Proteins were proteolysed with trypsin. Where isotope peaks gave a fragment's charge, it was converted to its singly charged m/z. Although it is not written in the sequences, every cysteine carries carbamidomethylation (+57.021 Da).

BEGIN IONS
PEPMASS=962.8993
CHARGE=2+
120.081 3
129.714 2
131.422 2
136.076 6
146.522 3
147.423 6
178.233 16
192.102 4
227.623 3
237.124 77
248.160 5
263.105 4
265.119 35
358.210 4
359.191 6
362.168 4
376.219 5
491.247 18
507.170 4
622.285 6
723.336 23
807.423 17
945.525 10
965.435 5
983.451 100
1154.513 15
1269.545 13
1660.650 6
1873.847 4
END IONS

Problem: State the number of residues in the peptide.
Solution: The peptide is 16 residues long.

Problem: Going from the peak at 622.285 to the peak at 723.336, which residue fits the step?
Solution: The difference is 101.051, which corresponds to threonine (T), residue mass 101.048.

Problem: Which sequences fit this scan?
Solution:
  TYFDEDGNPYTMDQTK 99%

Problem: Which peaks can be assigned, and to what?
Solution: immonium F 120.081, immonium Y 136.076, a(2) 237.124, y(2) 248.160, FD internal 263.105, b(2) 265.119, y(3)-H2O 358.210, y(3)-NH3 359.191, PYT internal 362.168, y(3) 376.219, y(4) 491.247, FDED internal 507.170, y(5) 622.285, y(6) 723.336, y(8)-H2O 965.435, y(8) 983.451, y(10) 1154.513, y(11) 1269.545

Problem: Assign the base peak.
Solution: m/z 983.451 is labelled y(8), which refers to the last 8 residues (PYTMDQTK), charge 1+.

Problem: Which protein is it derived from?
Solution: Trimethylguanosine synthase (LOC113497567, A0A7E5VXW6, Trichoplusia ni), residues 616 to 631.

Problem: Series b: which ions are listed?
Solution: b2.